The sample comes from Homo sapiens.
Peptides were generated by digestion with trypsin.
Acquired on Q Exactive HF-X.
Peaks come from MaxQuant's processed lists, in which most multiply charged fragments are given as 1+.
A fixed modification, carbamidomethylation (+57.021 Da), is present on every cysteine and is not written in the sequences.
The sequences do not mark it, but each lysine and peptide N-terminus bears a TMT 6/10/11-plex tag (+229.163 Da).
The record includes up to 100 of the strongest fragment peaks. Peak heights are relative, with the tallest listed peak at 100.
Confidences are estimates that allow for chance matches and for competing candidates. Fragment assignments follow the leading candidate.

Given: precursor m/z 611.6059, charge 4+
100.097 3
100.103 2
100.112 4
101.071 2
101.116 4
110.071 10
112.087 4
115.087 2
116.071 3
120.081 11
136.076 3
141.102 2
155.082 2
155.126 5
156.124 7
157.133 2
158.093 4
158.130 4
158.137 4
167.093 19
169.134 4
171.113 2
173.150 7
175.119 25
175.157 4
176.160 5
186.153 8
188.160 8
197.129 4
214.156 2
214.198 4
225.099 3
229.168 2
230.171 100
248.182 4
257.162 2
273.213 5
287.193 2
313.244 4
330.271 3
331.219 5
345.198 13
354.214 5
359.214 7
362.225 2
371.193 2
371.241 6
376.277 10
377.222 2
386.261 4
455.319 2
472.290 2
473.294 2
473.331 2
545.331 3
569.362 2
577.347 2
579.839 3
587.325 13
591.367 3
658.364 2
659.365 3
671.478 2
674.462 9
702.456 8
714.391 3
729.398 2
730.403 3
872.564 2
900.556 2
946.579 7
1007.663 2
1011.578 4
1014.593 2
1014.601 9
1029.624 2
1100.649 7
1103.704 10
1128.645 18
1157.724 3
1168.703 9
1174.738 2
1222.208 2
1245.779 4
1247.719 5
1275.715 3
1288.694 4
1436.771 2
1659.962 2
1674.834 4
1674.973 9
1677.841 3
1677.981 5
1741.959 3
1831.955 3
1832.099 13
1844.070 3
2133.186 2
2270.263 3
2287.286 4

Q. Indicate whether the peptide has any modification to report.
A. No.

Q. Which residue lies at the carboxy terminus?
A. Arginine [R].

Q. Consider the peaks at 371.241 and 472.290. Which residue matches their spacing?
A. Observed difference: 101.049. Matching residue: threonine (T). Residue mass: 101.048.

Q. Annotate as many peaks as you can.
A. 101.071 (imm Q), 112.087 (imm R-NH3), 120.081 (imm F), 158.093 (y_1-NH3), 175.119 (y_1), 230.171 (intact tag), 257.162 (y_2-NH3), 345.198 (b_1), 354.214 (y_3-NH3), 371.241 (y_3), 472.290 (y_4), 569.362 (internal PKN), 577.347 (b_9(3+)), 674.462 (a_2), 702.456 (b_2), 714.391 (y_6), 872.564 (a_4), 900.556 (b_4), 1014.601 (b_5), 1100.649 (a_6), 1128.645 (b_6), 1168.703 (y_8), 1222.208 (prec(2+)), 1247.719 (a_7), 1275.715 (b_7), 1741.959 (y_13), 1844.070 (b_10)

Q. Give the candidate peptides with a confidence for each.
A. DKPTNNFPKNQTPVR
Probability: 0.99